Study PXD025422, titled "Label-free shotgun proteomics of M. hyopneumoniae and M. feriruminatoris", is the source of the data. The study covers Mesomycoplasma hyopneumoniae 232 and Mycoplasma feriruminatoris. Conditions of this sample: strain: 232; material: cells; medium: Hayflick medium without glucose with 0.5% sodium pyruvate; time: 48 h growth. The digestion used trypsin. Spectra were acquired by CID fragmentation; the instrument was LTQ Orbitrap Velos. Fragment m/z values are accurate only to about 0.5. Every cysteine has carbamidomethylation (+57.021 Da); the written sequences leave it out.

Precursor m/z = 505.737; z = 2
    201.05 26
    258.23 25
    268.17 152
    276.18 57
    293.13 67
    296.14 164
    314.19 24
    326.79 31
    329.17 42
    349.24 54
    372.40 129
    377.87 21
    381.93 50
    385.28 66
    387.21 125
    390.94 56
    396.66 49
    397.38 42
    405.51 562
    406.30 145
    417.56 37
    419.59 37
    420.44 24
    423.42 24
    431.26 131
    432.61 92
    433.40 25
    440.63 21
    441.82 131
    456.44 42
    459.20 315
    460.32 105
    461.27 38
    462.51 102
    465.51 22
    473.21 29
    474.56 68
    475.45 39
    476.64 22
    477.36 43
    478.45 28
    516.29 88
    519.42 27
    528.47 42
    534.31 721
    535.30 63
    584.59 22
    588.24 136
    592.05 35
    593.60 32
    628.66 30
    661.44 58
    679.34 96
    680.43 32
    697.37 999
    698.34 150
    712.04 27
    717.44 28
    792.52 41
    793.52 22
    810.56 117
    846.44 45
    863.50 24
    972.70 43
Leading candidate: EAIYEEEK - 99%
Monoisotopic mass: 1009.4604 Da
Cleavages seen: 4 of 7
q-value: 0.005
Source protein: Oligopeptide transport system permease protein (oppF, Q600F7)
Stretches of unproven order: E1-A2, E7-K8
Fragment annotation: b2 (201.05), y2-H2O (258.23), y2 (276.18), b3-H2O (296.14), b3 (314.19), y5²⁺ (349.24), y3-H2O (387.21), y6²⁺ (405.51), b4-H2O (459.20), b4-H2O isotope (460.32), b4 (477.36), y4-H2O (516.29), y4 (534.31), y4 isotope (535.30), b5-H2O (588.24), y5-H2O (679.34), y5-H2O isotope (680.43), y5 (697.37), y5 isotope (698.34), b6-H2O (717.44), y6-H2O (792.52), y6-H2O isotope (793.52), y6 (810.56), b7-H2O (846.44), y7-H2O (863.50)